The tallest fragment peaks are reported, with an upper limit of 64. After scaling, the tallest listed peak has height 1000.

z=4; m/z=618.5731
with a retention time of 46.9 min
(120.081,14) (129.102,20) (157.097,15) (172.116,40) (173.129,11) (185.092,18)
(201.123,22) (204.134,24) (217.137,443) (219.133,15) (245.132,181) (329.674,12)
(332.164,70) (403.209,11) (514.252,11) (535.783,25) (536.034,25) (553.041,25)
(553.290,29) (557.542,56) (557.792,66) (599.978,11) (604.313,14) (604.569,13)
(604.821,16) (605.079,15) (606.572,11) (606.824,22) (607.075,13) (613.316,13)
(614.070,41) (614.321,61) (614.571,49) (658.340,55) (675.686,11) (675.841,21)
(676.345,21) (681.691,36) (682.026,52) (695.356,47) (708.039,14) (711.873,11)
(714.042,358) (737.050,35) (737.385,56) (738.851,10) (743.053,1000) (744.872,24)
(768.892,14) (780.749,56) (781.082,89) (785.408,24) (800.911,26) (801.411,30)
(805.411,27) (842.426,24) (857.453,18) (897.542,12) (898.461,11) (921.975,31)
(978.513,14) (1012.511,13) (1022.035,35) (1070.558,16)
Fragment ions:
y20+++: 743.053
a2: 217.137
y19+++: 714.042
b2: 245.132
y21+++ 13C: 781.082
b3: 332.164
y20++++ 13C: 557.792
parent-NH3++++: 614.321
y21+++: 780.749
y20++++: 557.542
y6: 658.340
y18+++ 13C: 682.026
parent-NH3++++ 13C: 614.571
parent-H2O++++: 614.070
y18+++: 681.691
y18++: 1022.035
y16++: 921.975
y14++ 13C: 801.411
y7: 805.411
y14++: 800.911
y19++++: 535.783
y19++++ 13C: 536.034
y2: 204.134
int(IS): 201.123
y12++ 13C: 676.345
y12++: 675.841
y1-H2O: 129.102
int(SP): 185.092
y15++: 857.453
y19++: 1070.558
b11++: 604.821
int(SP-CO): 157.097
imm. F: 120.081
y17++: 978.513
y6++: 329.674
y7++: 403.209
b16-H2O++: 898.461
int(IS-CO): 173.129
Proposed peptides:
* MISPSLELLHSGLC[Carbamidomethyl]KFPEVEGK: very strong, 99%
Modified residues: carbamidomethylation on C14 | Formula: C110H179N27O33S2 | Theoretical neutral mass: 2470.2600 Da | Explained intensity: 85% | Bonds covered: 13 of 21

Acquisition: Experimental condition: run type: standard. Fragmented using HCD. Origin: chemical peptide synthesis.